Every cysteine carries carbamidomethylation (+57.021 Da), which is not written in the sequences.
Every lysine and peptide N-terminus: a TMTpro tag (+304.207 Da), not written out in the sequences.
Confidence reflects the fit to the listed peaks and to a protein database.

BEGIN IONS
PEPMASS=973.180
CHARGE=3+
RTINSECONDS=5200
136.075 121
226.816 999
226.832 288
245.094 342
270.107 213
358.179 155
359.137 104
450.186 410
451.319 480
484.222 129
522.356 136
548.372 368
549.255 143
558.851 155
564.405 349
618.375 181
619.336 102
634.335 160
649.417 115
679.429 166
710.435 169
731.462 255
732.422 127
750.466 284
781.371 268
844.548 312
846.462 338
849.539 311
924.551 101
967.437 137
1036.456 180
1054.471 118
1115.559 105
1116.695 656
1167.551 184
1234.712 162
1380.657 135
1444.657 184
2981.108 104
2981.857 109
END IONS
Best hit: DDVM[Oxidation]GESLYNPM[Oxidation]LPGIVADLK
Chance of being right: 99%
Lower-ranked matches: none close
PTMs: oxidation on M4 and oxidation on M12; Chemical formula: C116[13C]14H211N25[15N]4O41S2; Matched intensity: 48%; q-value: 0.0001; Precursor neutral mass: 2916.518 Da; Residues whose order the peaks leave open: D1-V3, G5-E6, Y9-N10, P11-L13, P14-I16
Fragment ions:
* 1116.695 = y8
* 451.319 = y1
* 564.405 = y2
* 245.094 = internal-PM[Oxidation]
* 849.539 = y5
* 750.466 = y4
* 781.371 = b4
* 1444.657 = b10
* 1167.551 = b8
* 1036.456 = b7-H2O
* 679.429 = y3
* 634.335 = b3
* 558.851 = y8 2+
* 358.179 = internal-PM[Oxidation]L
* 967.437 = b6
* 1380.657 = b10-CH4SO
* 136.075 = imm. Y
* 1054.471 = b7
* 359.137 = internal-NPM[Oxidation]

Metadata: The enzyme used for digestion was trypsin. The measurements were made on Orbitrap Fusion Lumos.